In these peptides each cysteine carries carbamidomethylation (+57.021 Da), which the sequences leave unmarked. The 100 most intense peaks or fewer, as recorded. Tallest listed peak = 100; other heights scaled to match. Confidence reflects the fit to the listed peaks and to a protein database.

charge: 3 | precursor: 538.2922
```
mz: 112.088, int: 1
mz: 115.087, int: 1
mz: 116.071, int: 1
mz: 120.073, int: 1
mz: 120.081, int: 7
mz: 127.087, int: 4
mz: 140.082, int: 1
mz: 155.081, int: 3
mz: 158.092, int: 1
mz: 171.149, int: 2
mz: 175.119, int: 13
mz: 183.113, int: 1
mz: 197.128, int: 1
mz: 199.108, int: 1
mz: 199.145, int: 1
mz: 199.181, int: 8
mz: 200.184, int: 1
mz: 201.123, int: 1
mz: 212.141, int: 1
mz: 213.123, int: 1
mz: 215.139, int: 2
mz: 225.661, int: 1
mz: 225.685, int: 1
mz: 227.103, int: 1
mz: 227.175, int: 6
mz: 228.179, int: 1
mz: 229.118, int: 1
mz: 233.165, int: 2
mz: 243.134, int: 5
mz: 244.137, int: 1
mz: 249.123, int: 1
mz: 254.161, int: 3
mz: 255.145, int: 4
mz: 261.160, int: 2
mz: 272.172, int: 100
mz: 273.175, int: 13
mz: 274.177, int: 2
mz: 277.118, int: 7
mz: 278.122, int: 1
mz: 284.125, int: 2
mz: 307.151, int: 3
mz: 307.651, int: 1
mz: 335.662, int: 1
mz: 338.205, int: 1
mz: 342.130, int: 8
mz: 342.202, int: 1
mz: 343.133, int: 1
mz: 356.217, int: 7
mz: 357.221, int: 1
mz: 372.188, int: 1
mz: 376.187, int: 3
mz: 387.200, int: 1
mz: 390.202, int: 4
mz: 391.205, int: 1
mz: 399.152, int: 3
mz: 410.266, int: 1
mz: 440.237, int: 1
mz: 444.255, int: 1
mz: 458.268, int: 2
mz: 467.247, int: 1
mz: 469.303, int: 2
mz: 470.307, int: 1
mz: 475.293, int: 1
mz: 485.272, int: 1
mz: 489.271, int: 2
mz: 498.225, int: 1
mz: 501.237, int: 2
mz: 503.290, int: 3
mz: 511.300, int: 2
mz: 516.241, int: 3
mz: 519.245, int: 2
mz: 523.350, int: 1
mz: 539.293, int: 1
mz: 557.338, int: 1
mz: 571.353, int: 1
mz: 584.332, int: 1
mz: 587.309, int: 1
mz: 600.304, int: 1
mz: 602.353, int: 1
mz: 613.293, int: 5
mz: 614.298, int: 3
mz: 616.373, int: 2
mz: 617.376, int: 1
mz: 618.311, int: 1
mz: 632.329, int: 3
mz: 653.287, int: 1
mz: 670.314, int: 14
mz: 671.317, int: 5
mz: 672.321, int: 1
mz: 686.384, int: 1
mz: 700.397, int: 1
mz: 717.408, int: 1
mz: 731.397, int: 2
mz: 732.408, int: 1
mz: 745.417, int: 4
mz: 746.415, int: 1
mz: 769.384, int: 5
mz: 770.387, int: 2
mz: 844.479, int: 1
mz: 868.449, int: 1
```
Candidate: LLELFEVVGPEDPR [almost certain, 99%]
PTMs: none | Calculated monoisotopic mass: 1611.8508 Da | Explained intensity: 88% | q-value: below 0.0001 | Precursor neutral mass: 1611.855 Da
Peaks accounted for:
112.088: imm(R-NH3)
120.081: imm(F)
127.087: int. GP-CO
155.081: int. GP
158.092: y1-NH3
171.149: int. VV-CO
175.119: y1
199.108: int. PE-CO
199.145: int. VV
199.181: a2
200.184: a2 13C
201.123: int. EV-CO
215.139: int. LE-CO
227.103: int. PE
227.175: b2
228.179: b2 13C
229.118: int. EV
233.165: int. LF-CO
243.134: int. LE
244.137: int. LE 13C
249.123: int. FE-CO
254.161: y2-H2O
255.145: y2-NH3
261.160: int. LF
272.172: y2
273.175: y2 13C
274.177: y2 13C2
277.118: int. FE
278.122: int. FE 13C
284.125: int. GPE
307.151: y5++
307.651: y5++ 13C
335.662: y6++
338.205: b3-H2O
342.130: int. PED
343.133: int. PED 13C
356.217: b3
357.221: b3 13C
376.187: y7-H2O++
387.200: y3
390.202: int. ELF
391.205: int. ELF 13C
399.152: int. GPED
469.303: b4
470.307: b4 13C
489.271: int. LFEV
498.225: y4-H2O
503.290: int. LELF
516.241: y4
519.245: int. ELFE
613.293: y5
614.298: y5 13C
616.373: b5
617.376: b5 13C
653.287: y6-NH3
670.314: y6
671.317: y6 13C
672.321: y6 13C2
745.417: b6
746.415: b6 13C
769.384: y7
770.387: y7 13C
844.479: b7
868.449: y8

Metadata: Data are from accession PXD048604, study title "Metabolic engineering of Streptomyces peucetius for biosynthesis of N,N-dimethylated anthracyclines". Origin (species): Streptomyces peucetius subsp. caesius. Peptides were produced with trypsin as the protease. For these measurements the instrument was Q Exactive HF and fragmentation was done by HCD.